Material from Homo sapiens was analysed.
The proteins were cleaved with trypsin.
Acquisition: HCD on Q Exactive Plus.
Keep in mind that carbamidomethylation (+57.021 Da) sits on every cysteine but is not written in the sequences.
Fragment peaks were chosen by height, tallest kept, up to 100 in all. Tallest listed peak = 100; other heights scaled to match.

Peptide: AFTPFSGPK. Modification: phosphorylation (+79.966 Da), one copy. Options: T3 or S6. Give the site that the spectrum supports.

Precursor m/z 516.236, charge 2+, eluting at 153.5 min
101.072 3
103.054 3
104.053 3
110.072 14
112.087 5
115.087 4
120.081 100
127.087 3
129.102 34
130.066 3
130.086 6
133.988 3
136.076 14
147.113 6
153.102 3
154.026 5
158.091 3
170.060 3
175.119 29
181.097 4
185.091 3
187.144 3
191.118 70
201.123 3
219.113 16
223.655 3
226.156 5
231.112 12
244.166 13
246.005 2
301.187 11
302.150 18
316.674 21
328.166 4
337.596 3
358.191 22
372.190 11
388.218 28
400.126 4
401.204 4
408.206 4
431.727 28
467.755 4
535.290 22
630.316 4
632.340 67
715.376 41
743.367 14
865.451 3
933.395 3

y4+ at 388.218, y5+ at 535.290 and y6+ at 632.340: consistent with T3, not with S6. The modification sits at T3, so the peptide is AFT[Phospho]PFSGPK.

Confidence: 99%
Fragment ions:
| m/z | ion |
|---|---|
| 120.081 | imm F |
| 129.102 | y1-H2O+ |
| 130.086 | y1-NH3+ |
| 147.113 | y1+ |
| 191.118 | a2+ |
| 219.113 | b2+ |
| 226.156 | y2-H2O+ |
| 244.166 | y2+ |
| 301.187 | y3+ |
| 302.150 | b3-H3PO4+ |
| 316.674 | y6++ |
| 358.191 | y7-H3PO4++ |
| 388.218 | y4+ |
| 400.126 | b3+ |
| 431.727 | y8-H3PO4++ |
| 535.290 | y5+ |
| 632.340 | y6+ |
| 715.376 | y7-H3PO4+ |